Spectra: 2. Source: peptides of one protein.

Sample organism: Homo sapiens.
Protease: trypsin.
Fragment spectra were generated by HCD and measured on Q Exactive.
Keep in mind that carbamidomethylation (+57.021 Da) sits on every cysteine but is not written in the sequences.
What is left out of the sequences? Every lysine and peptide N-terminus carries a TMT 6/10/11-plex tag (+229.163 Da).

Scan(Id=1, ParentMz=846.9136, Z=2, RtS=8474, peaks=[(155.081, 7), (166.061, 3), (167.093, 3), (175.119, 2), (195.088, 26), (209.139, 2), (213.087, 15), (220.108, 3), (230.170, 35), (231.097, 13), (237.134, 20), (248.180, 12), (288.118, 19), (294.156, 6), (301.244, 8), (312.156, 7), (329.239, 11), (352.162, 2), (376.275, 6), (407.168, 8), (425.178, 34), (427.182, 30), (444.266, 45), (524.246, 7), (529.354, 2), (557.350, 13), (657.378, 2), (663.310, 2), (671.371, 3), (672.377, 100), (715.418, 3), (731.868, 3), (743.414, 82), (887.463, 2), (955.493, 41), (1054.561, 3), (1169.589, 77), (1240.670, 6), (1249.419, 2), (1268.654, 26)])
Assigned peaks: y2 +PD 231.097; y3 +G 288.118; y4 +H 425.178; y5 +V 524.246; b1 +V 329.239; b2 +D 444.266; b3 +I 557.350; b4 +D 672.377; b5 +A 743.414; b7 +PD 955.493; b8 +V 1054.561; b9 +D 1169.589; b10 +V 1268.654; b12++ +HG 731.868; y2-H2O 213.087; y4-H2O 407.168; a1 301.244; a3 529.354; a5 715.418; a10 1240.670; internal GP 155.081; internal HG-CO 167.093; internal HG 195.088; internal VH-CO 209.139; internal VH 237.134; internal VHG 294.156; internal PDV 312.156; internal DVH 352.162; internal PDVD 427.182; internal PDVDVH 663.310; whole tag 230.170
ID: VDIDAPDVDVHGPD
Posterior probability: 99%
Other contenders: -

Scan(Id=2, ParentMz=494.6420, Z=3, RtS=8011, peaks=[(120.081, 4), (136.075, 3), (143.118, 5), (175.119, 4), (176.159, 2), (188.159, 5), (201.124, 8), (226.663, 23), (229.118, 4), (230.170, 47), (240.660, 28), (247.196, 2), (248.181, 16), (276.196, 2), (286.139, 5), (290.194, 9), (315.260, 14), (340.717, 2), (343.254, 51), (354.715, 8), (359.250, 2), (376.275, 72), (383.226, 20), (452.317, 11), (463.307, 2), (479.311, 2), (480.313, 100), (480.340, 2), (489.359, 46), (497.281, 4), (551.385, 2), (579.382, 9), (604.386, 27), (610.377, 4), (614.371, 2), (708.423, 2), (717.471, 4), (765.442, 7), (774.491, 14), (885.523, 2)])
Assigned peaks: y1 +K 376.275; y2 +I 489.359; y3 +D 604.386; y4 +L 717.471; y5 +G 774.491; b1 +I 343.254; b2 +H 480.313; b2++ 240.660; b3 +V 579.382; b3++ 290.194; b4 +E 708.423; b4++ 354.715; b5 +G 765.442; b5++ 383.226; b7++ +LD 497.281; y1-NH3 359.250; y6-H2O 885.523; a1 315.260; a2 452.317; a3 551.385; internal VE-CO 201.124; internal VE 229.118; internal VEG 286.139; whole tag 230.170
ID: IHVEGLDIK
Posterior probability: 99%
Other contenders: -

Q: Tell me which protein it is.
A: Neuroblast differentiation-associated protein AHNAK (AHNAK, Q09666).